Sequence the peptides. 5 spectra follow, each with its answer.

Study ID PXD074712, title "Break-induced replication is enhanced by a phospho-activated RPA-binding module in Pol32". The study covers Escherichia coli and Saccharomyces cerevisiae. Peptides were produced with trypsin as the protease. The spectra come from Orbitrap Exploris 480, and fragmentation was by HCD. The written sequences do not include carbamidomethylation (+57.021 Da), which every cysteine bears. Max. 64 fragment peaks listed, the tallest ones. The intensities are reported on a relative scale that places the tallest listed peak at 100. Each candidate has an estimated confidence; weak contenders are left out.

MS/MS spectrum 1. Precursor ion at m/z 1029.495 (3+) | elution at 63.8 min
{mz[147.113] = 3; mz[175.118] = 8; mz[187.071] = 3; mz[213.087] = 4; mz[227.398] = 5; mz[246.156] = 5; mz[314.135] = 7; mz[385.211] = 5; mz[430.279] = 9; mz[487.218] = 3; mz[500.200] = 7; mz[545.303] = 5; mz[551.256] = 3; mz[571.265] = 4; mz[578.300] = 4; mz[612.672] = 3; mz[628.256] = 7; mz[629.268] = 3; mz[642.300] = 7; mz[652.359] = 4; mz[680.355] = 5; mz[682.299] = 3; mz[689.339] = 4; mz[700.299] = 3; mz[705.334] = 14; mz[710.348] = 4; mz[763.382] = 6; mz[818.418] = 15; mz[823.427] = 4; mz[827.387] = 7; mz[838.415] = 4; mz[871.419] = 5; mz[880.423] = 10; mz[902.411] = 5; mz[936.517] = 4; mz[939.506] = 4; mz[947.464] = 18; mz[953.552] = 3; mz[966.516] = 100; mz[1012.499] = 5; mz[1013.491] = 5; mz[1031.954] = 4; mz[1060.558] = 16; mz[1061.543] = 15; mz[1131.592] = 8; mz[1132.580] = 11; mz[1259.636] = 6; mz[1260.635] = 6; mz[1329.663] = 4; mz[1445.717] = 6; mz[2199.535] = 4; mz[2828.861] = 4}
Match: LGVDIDNLLCSQPDTGEQALEICDALAR
How sure: 90%
Taxon: Escherichia coli
Stretches of unproven order: L1-D4, I5-T15, G16-E17, A25-L26
Assigned peaks:
{mz[147.113] = 3 (?); mz[175.118] = 8 (y1); mz[187.071] = 3 (?); mz[213.087] = 4 (?); mz[227.398] = 5 (?); mz[246.156] = 5 (y2); mz[314.135] = 7 (PDT internal); mz[385.211] = 5 (b4); mz[430.279] = 9 (y4); mz[487.218] = 3 (?); mz[500.200] = 7 (PDTGE internal); mz[545.303] = 5 (y5); mz[551.256] = 3 (?); mz[571.265] = 4 (?); mz[578.300] = 4 (?); mz[612.672] = 3 (?); mz[628.256] = 7 (PDTGEQ internal); mz[629.268] = 3 (?); mz[642.300] = 7 (?); mz[652.359] = 4 (?); mz[680.355] = 5 (?); mz[682.299] = 3 (?); mz[689.339] = 4 (?); mz[700.299] = 3 (?); mz[705.334] = 14 (y6); mz[710.348] = 4 (b7-NH3); mz[763.382] = 6 (?); mz[818.418] = 15 (y7); mz[823.427] = 4 (b8-NH3); mz[827.387] = 7 (?); mz[838.415] = 4 (?); mz[871.419] = 5 (y16-NH3++); mz[880.423] = 10 (?); mz[902.411] = 5 (?); mz[936.517] = 4 (b9-NH3); mz[939.506] = 4 (?); mz[947.464] = 18 (y8); mz[953.552] = 3 (?); mz[966.516] = 100 (?); mz[1012.499] = 5 (?); mz[1013.491] = 5 (?); mz[1031.954] = 4 (?); mz[1060.558] = 16 (y9); mz[1061.543] = 15 (?); mz[1131.592] = 8 (y10); mz[1132.580] = 11 (?); mz[1259.636] = 6 (y11); mz[1260.635] = 6 (y11 13C); mz[1329.663] = 4 (?); mz[1445.717] = 6 (y13); mz[2199.535] = 4 (?); mz[2828.861] = 4 (?)}

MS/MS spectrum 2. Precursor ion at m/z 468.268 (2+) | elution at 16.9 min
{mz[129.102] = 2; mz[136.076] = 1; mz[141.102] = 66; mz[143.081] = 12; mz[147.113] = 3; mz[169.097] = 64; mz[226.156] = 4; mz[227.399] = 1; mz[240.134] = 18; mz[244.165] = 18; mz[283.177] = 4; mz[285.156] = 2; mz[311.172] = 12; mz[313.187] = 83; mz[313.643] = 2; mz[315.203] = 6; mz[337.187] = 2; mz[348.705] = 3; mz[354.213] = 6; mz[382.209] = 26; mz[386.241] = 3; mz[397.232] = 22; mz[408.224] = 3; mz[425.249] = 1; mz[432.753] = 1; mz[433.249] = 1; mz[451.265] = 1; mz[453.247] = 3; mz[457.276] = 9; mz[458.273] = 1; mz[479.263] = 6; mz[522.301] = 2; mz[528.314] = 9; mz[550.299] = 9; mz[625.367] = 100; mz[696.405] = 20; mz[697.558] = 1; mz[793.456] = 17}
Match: AAPAPAAAAPK
How sure: 99%
Taxon: Escherichia coli
Stretches of unproven order: none
Assigned peaks:
{mz[129.102] = 2 (y1-H2O); mz[136.076] = 1 (?); mz[141.102] = 66 (AP-CO internal); mz[143.081] = 12 (b2); mz[147.113] = 3 (y1); mz[169.097] = 64 (AP internal); mz[226.156] = 4 (y2-H2O); mz[227.399] = 1 (?); mz[240.134] = 18 (b3); mz[244.165] = 18 (y2); mz[283.177] = 4 (a4); mz[285.156] = 2 (AAAA internal); mz[311.172] = 12 (b4); mz[313.187] = 83 (y7++); mz[313.643] = 2 (?); mz[315.203] = 6 (y3); mz[337.187] = 2 (APAP internal); mz[348.705] = 3 (y8++); mz[354.213] = 6 (?); mz[382.209] = 26 (PAAAA internal); mz[386.241] = 3 (y4); mz[397.232] = 22 (y9++); mz[408.224] = 3 (b5); mz[425.249] = 1 (?); mz[432.753] = 1 (y10++); mz[433.249] = 1 (?); mz[451.265] = 1 (a6); mz[453.247] = 3 (?); mz[457.276] = 9 (y5); mz[458.273] = 1 (?); mz[479.263] = 6 (b6); mz[522.301] = 2 (a7); mz[528.314] = 9 (y6); mz[550.299] = 9 (b7); mz[625.367] = 100 (y7); mz[696.405] = 20 (y8); mz[697.558] = 1 (?); mz[793.456] = 17 (y9)}

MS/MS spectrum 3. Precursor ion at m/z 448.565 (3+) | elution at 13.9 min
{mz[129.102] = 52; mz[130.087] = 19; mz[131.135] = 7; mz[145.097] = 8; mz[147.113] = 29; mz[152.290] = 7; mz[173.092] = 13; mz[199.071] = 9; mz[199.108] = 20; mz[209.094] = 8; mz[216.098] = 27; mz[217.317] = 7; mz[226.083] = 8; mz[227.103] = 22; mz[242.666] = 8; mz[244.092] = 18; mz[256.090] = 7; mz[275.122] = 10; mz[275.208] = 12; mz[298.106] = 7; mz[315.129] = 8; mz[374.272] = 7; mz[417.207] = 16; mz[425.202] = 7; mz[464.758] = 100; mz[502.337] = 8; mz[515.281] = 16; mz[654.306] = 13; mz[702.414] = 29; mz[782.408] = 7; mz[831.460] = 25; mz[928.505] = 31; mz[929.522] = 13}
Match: NEATPEAEQVKK
How sure: 99%
Taxon: Saccharomyces cerevisiae
Stretches of unproven order: N1-E2, A7-E8
Assigned peaks:
{mz[129.102] = 52 (y1-H2O); mz[130.087] = 19 (y1-NH3); mz[131.135] = 7 (?); mz[145.097] = 8 (AT-CO internal); mz[147.113] = 29 (y1); mz[152.290] = 7 (?); mz[173.092] = 13 (AT internal); mz[199.071] = 9 (?); mz[199.108] = 20 (TP internal); mz[209.094] = 8 (PE-H2O internal); mz[216.098] = 27 (a2); mz[217.317] = 7 (?); mz[226.083] = 8 (b2-H2O); mz[227.103] = 22 (PE internal); mz[242.666] = 8 (?); mz[244.092] = 18 (b2); mz[256.090] = 7 (?); mz[275.122] = 10 (?); mz[275.208] = 12 (y2); mz[298.106] = 7 (b3-NH3); mz[315.129] = 8 (b3); mz[374.272] = 7 (y3); mz[417.207] = 16 (?); mz[425.202] = 7 (?); mz[464.758] = 100 (y8++); mz[502.337] = 8 (y4); mz[515.281] = 16 (y9++); mz[654.306] = 13 (PEAEQV internal); mz[702.414] = 29 (y6); mz[782.408] = 7 (?); mz[831.460] = 25 (y7); mz[928.505] = 31 (y8); mz[929.522] = 13 (?)}

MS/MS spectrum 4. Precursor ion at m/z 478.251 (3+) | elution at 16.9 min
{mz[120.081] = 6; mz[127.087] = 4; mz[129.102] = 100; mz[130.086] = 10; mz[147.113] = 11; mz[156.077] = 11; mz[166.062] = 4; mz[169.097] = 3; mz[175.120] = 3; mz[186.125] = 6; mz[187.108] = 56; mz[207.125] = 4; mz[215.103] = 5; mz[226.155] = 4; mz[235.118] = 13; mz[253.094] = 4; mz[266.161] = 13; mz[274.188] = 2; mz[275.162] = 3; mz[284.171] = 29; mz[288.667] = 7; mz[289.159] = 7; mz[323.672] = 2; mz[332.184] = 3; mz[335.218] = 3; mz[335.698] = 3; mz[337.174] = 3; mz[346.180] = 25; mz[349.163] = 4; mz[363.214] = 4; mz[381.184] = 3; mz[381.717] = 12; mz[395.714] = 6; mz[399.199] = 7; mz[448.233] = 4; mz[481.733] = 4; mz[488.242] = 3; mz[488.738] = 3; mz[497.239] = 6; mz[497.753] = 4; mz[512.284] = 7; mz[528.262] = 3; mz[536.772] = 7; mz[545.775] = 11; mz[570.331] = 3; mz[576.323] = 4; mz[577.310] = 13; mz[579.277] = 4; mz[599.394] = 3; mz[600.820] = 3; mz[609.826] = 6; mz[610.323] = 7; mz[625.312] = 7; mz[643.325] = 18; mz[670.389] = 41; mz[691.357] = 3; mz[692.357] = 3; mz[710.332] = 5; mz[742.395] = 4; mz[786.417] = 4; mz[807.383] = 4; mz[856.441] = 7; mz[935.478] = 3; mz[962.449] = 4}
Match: DVKPHNVMIDHK
How sure: 99%
Taxon: Saccharomyces cerevisiae
Stretches of unproven order: D1-V2, P4-H5
Assigned peaks:
{mz[120.081] = 6 (?); mz[127.087] = 4 (?); mz[129.102] = 100 (y1-H2O); mz[130.086] = 10 (y1-NH3); mz[147.113] = 11 (y1); mz[156.077] = 11 (?); mz[166.062] = 4 (?); mz[169.097] = 3 (?); mz[175.120] = 3 (?); mz[186.125] = 6 (?); mz[187.108] = 56 (a2); mz[207.125] = 4 (PH-CO internal); mz[215.103] = 5 (b2); mz[226.155] = 4 (KP internal); mz[235.118] = 13 (PH internal); mz[253.094] = 4 (DH internal); mz[266.161] = 13 (y2-H2O); mz[274.188] = 2 (?); mz[275.162] = 3 (?); mz[284.171] = 29 (y2); mz[288.667] = 7 (?); mz[289.159] = 7 (b5++); mz[323.672] = 2 (?); mz[332.184] = 3 (?); mz[335.218] = 3 (?); mz[335.698] = 3 (?); mz[337.174] = 3 (b6-H2O++); mz[346.180] = 25 (b6++); mz[349.163] = 4 (PHN internal); mz[363.214] = 4 (KPH internal); mz[381.184] = 3 (y3-H2O); mz[381.717] = 12 (?); mz[395.714] = 6 (b7++); mz[399.199] = 7 (y3); mz[448.233] = 4 (PHNV internal); mz[481.733] = 4 (?); mz[488.242] = 3 (y8-H2O++); mz[488.738] = 3 (y8-NH3++); mz[497.239] = 6 (?); mz[497.753] = 4 (?); mz[512.284] = 7 (y4); mz[528.262] = 3 (?); mz[536.772] = 7 (y9-H2O++); mz[545.775] = 11 (y9++); mz[570.331] = 3 (?); mz[576.323] = 4 (?); mz[577.310] = 13 (b5); mz[579.277] = 4 (?); mz[599.394] = 3 (?); mz[600.820] = 3 (y10-H2O++); mz[609.826] = 6 (y10++); mz[610.323] = 7 (y10++ 13C); mz[625.312] = 7 (y5-H2O); mz[643.325] = 18 (y5); mz[670.389] = 41 (?); mz[691.357] = 3 (b6); mz[692.357] = 3 (PHNVMI internal); mz[710.332] = 5 (?); mz[742.395] = 4 (y6); mz[786.417] = 4 (?); mz[807.383] = 4 (?); mz[856.441] = 7 (y7); mz[935.478] = 3 (?); mz[962.449] = 4 (?)}

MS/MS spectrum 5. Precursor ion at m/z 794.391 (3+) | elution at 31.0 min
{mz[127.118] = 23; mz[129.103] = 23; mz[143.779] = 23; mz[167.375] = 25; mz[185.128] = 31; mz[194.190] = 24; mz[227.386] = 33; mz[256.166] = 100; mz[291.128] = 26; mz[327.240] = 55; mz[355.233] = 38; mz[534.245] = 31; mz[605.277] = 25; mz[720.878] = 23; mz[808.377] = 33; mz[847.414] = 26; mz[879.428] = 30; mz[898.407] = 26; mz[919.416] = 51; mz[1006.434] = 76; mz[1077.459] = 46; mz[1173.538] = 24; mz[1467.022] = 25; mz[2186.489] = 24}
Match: LAAVPAAGPASAGGAAAASGDAAAEEEK
How sure: 90%
Taxon: Saccharomyces cerevisiae
Stretches of unproven order: L1-A2, P5-A17, G20-A23, E25-K28
Assigned peaks:
{mz[127.118] = 23 (?); mz[129.103] = 23 (y1-H2O); mz[143.779] = 23 (?); mz[167.375] = 25 (?); mz[185.128] = 31 (b2); mz[194.190] = 24 (?); mz[227.386] = 33 (?); mz[256.166] = 100 (b3); mz[291.128] = 26 (?); mz[327.240] = 55 (a4); mz[355.233] = 38 (b4); mz[534.245] = 31 (y4); mz[605.277] = 25 (y5); mz[720.878] = 23 (?); mz[808.377] = 33 (y19-H2O++); mz[847.414] = 26 (?); mz[879.428] = 30 (?); mz[898.407] = 26 (?); mz[919.416] = 51 (y9); mz[1006.434] = 76 (y10); mz[1077.459] = 46 (y11); mz[1173.538] = 24 (?); mz[1467.022] = 25 (?); mz[2186.489] = 24 (?)}